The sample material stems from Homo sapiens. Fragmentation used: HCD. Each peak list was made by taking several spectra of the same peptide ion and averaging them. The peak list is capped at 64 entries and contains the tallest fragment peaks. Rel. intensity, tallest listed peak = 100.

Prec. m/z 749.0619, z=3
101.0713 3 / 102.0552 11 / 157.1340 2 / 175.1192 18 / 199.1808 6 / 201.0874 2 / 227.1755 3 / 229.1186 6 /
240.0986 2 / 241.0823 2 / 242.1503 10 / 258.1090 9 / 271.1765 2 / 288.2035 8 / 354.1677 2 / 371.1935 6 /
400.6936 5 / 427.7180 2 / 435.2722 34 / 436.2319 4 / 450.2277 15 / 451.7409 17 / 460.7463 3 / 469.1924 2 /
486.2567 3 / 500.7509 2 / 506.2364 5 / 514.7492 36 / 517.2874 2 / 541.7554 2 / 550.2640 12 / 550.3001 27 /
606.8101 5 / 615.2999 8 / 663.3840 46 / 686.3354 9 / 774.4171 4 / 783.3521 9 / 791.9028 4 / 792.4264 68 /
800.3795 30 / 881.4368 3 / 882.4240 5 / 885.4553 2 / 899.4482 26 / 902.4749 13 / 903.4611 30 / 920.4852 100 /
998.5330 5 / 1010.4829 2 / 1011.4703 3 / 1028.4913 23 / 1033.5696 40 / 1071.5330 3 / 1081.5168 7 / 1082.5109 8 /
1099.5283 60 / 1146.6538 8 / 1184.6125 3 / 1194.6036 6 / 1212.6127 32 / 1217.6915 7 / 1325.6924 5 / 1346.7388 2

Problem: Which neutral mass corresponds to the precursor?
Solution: 2244.164 Da, where the mass equals 3 times (m/z − 1.00728).

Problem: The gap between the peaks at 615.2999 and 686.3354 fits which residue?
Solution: The residue matching the gap of 71.0355 is alanine (A), residue mass 71.0371.

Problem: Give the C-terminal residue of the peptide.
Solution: R (arginine).

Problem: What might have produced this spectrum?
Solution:
1. [Acetyl]-KSDLEANVEALIQEIDFLR: 99%

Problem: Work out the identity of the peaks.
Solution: {"175.1192": "y1", "288.2035": "y2", "435.2722": "y3", "550.3001": "y4", "663.3840": "y5", "792.4264": "y6", "920.4852": "y7", "460.7463": "y7++", "1033.5696": "y8", "517.2874": "y8++", "1146.6538": "y9", "1217.6915": "y10", "1346.7388": "y11", "486.2567": "b4", "615.2999": "b5", "686.3354": "b6", "800.3795": "b7", "400.6936": "b7++", "899.4482": "b8", "450.2277": "b8++", "1028.4913": "b9", "514.7492": "b9++", "1099.5283": "b10", "550.2640": "b10++", "1212.6127": "b11", "606.8101": "b11++", "1325.6924": "b12", "791.9028": "b14++", "271.1765": "y2-NH3", "774.4171": "y6-H2O", "902.4749": "y7-H2O", "903.4611": "y7-NH3", "451.7409": "y7-H2O++", "783.3521": "b7-NH3", "881.4368": "b8-H2O", "882.4240": "b8-NH3", "1010.4829": "b9-H2O", "1011.4703": "b9-NH3", "506.2364": "b9-NH3++", "1081.5168": "b10-H2O", "1082.5109": "b10-NH3", "541.7554": "b10-NH3++", "1194.6036": "b11-H2O", "1071.5330": "a10", "1184.6125": "a11", "199.1808": "int LI-CO", "201.0874": "int EA", "227.1755": "int LI", "229.1186": "int DL", "240.0986": "int QE-H2O", "242.1503": "int IQ", "258.1090": "int QE", "371.1935": "int IQE", "101.0713": "Q immonium", "102.0552": "E immonium"}

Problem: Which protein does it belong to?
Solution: Keratin, type II cuticular Hb3 (KRT83, P78385), residues 227 to 245; it is shared, with other genes numbering 2.